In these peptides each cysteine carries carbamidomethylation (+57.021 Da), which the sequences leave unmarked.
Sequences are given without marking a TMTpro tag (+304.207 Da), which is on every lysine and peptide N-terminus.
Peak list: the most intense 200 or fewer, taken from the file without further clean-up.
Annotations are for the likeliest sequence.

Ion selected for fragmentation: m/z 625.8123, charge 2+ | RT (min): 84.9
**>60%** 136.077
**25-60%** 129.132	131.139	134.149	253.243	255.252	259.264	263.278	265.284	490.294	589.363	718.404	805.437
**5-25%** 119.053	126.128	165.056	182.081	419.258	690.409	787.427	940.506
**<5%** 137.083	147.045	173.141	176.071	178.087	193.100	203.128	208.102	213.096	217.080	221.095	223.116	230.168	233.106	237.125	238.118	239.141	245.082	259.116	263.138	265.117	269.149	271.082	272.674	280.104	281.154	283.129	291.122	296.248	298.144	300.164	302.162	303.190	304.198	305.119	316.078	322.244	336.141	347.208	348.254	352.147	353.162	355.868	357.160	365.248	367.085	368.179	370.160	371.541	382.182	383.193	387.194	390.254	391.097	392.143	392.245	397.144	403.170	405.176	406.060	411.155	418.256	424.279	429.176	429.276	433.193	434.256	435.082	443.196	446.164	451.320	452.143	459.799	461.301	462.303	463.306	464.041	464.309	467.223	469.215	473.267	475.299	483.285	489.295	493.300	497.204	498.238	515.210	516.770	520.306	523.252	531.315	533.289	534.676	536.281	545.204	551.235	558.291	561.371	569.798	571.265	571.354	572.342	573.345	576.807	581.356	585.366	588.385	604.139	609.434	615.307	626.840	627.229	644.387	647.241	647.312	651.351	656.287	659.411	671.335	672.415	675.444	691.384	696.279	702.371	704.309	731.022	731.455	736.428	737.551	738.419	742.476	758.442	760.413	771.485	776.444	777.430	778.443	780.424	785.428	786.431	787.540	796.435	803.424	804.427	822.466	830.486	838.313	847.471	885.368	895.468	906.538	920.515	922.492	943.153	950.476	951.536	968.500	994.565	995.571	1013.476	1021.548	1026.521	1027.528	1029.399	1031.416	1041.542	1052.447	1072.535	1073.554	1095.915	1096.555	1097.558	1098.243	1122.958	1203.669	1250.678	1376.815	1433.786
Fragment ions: 182.081 -> y1 +Y; 283.129 -> y2 +T; 419.258 -> b1 +N; 490.294 -> b2 +A; 589.363 -> b3 +V; 718.404 -> b4 +E; 805.437 -> b5 +S; 968.500 -> b6 +Y; 265.117 -> y2-H2O; 515.210 -> y4-H2O; 473.267 -> b2-NH3; 571.354 -> b3-H2O; 572.342 -> b3-NH3; 787.427 -> b5-H2O; 462.303 -> a2; 561.371 -> a3; 690.409 -> a4; 940.506 -> a6; 217.080 -> int. ES; 352.147 -> int. SYT; 136.077 -> imm(Y); 126.128 -> reporter; 129.132 -> reporter; 131.139 -> reporter; 134.149 -> reporter; 463.306 -> a2 13C; 464.309 -> a2 13C2; 573.345 -> b3-NH3 13C
Peptide matches:
#1 NAVESYTY [99%]
Monoisotopic mass: 1249.6151 Da; Intensity explained: 52%; Cleavages seen: 7 of 7; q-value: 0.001; Specificity: one end was not made by the enzyme

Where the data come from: The sample was taken from Cricetulus griseus. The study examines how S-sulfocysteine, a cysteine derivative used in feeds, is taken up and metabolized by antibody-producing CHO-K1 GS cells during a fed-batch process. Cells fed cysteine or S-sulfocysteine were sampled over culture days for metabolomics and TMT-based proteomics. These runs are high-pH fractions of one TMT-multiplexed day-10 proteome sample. The digestion used trypsin. The instrument in this experiment was timsTOF Pro.